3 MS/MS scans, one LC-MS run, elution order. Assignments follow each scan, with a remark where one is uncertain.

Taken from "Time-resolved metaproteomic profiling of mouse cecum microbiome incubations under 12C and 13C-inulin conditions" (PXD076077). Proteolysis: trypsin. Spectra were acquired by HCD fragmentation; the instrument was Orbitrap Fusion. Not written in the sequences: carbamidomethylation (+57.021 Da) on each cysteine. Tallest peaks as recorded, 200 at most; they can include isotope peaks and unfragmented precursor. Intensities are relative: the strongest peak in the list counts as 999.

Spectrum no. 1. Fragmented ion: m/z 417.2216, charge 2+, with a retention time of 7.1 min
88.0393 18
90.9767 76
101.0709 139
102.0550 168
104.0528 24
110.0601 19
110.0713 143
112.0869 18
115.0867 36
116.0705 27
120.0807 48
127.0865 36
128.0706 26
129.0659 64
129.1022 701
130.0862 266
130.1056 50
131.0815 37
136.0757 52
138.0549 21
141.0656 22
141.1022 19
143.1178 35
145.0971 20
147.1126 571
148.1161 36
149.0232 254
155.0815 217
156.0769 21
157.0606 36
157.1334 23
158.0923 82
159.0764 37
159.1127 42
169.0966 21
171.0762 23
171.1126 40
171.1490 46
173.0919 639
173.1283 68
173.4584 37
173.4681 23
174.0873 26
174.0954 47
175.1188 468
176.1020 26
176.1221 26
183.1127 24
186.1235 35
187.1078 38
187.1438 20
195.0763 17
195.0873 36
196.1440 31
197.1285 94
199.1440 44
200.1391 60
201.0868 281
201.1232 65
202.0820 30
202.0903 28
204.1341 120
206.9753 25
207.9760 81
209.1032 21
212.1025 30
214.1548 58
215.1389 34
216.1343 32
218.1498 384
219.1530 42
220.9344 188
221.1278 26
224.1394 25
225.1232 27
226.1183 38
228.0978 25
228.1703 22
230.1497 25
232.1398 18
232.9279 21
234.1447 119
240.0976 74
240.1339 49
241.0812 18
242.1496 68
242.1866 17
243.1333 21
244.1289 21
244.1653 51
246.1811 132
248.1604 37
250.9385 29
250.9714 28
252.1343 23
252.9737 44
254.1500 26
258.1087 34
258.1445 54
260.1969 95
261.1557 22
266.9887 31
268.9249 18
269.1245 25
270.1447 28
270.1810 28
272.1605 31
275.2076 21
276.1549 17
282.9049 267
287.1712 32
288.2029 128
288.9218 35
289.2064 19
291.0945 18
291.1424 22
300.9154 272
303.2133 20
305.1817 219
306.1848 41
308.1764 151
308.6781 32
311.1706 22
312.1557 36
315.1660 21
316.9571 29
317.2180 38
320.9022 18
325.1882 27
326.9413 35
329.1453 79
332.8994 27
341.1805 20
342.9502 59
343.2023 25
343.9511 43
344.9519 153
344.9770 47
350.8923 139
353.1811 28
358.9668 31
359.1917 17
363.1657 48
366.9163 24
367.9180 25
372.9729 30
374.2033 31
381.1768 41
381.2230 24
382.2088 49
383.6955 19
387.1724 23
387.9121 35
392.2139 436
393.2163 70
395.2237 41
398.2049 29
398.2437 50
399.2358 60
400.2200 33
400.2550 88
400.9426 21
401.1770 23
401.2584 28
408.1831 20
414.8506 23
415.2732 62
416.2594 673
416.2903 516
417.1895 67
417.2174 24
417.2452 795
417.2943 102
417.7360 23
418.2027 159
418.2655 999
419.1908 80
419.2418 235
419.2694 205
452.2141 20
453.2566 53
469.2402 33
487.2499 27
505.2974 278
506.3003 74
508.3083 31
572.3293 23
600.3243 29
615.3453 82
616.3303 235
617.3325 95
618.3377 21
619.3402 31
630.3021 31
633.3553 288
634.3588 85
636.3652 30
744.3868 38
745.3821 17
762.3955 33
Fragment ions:
147.1126  y1
218.1498  y2
305.1817  y3
392.2139  y4
505.2974  y5
633.3553  y6
762.3955  y7
201.0868  b2
329.1453  b3
129.1022  y1-H2O
130.0862  y1-NH3
200.1391  y2-H2O
201.1232  y2-NH3
287.1712  y3-H2O
374.2033  y4-H2O
615.3453  y6-H2O
616.3303  y6-NH3
308.1764  y6-H2O^2
744.3868  y7-H2O
173.0919  a2
359.1917  int ISSA
101.0709  Q immonium
102.0550  E immonium
130.1056  y1-H2O+i
148.1161  y1+i
202.0903  b2+i
219.1530  y2+i
306.1848  y3+i
308.6781  y6-H2O^2+i
393.2163  y4+i
506.3003  y5+i
617.3325  y6-NH3+i
618.3377  y6-NH3+2i
634.3588  y6+i
Best hit: AEQISSAK - 99%
PTMs: none

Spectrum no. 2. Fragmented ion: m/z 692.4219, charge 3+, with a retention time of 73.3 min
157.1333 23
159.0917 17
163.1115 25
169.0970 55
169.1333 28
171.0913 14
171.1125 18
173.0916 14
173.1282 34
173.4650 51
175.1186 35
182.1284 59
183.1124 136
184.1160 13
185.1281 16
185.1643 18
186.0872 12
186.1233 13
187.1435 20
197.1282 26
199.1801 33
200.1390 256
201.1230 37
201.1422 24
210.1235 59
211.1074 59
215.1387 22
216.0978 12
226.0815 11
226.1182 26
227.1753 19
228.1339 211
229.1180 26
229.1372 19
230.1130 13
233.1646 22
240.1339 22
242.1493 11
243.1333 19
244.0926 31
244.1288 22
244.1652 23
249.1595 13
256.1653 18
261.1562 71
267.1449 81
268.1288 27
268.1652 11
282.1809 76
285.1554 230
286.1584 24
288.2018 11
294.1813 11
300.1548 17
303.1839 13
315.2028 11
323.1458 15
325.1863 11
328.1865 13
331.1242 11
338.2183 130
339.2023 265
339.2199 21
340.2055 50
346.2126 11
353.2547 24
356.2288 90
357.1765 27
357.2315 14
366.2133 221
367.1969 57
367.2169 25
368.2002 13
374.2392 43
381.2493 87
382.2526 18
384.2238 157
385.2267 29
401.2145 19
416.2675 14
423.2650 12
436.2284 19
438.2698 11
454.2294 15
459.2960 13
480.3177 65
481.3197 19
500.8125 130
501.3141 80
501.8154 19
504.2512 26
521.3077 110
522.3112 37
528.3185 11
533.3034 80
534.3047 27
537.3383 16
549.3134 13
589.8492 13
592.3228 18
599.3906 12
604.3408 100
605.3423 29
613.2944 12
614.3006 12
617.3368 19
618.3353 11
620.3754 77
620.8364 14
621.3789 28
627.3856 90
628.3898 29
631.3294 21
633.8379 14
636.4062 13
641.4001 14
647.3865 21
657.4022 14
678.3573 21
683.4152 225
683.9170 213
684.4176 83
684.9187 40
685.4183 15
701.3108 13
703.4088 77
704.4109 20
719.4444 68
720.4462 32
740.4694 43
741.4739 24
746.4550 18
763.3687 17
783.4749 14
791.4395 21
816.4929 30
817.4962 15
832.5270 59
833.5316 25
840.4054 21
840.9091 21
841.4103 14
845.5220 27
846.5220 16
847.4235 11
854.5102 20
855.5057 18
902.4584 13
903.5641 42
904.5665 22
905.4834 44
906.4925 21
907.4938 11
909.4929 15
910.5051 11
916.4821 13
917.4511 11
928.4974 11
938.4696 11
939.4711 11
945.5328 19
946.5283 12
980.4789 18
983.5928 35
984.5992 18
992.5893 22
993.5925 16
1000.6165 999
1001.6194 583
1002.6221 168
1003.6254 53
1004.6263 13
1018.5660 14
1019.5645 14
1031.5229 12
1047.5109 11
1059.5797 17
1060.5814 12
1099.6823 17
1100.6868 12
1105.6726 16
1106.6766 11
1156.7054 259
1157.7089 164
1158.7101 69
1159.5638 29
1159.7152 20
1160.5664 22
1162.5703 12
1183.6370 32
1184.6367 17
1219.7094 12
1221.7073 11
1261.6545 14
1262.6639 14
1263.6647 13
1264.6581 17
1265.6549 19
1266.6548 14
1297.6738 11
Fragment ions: none
Best hit: unassigned
Several fragments fit a peptide of similar m/z: QVGVPAIVVFLNK (2+), giving b2 228.1339, y2 261.1562, b3 285.1554, y3 374.2392, b4 384.2238, y4 521.3077, y5 620.3754, y6 719.4444, y7 832.5270, y8 903.5641, y9 1000.6165, y10 1099.6823, y11 1156.7054

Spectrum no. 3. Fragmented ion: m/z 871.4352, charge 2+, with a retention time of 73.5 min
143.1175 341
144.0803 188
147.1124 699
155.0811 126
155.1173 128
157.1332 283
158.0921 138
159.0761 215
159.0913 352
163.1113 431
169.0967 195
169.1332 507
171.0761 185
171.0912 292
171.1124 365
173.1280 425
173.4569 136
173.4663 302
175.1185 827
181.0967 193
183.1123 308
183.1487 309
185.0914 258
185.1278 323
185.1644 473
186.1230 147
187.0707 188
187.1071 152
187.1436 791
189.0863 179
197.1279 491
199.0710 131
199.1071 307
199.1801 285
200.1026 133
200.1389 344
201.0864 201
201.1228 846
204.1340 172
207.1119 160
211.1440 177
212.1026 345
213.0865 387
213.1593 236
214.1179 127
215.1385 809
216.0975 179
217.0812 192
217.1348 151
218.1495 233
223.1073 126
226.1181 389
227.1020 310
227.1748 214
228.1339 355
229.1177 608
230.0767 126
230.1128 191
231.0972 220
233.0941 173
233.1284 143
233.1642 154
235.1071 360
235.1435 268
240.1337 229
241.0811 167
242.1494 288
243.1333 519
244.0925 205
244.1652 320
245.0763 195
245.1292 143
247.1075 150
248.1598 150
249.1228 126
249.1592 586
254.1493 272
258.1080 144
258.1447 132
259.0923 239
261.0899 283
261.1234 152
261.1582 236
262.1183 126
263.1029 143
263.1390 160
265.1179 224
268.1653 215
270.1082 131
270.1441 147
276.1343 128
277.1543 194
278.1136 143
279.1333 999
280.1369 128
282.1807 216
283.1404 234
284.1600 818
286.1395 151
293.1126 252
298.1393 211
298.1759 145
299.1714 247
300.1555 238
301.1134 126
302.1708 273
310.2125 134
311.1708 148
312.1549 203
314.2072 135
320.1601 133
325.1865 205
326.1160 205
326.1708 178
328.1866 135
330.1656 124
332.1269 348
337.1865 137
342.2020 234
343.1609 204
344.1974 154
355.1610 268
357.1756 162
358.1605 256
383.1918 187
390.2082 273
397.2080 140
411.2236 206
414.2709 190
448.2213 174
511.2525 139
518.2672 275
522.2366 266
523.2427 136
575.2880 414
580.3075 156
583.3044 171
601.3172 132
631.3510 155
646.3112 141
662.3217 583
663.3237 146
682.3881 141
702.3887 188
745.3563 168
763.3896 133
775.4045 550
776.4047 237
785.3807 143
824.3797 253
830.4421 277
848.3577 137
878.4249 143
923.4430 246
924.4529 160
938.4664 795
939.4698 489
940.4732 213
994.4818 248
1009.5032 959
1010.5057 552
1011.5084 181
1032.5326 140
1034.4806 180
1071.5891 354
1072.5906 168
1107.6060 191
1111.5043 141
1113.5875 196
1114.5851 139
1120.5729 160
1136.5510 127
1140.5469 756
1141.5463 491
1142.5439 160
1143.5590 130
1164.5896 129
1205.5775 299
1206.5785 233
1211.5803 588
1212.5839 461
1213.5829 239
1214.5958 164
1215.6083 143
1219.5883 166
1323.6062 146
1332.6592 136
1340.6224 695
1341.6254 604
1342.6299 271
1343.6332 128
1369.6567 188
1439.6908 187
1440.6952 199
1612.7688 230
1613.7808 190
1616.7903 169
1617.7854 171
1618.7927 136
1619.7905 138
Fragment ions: none
Best hit: unidentified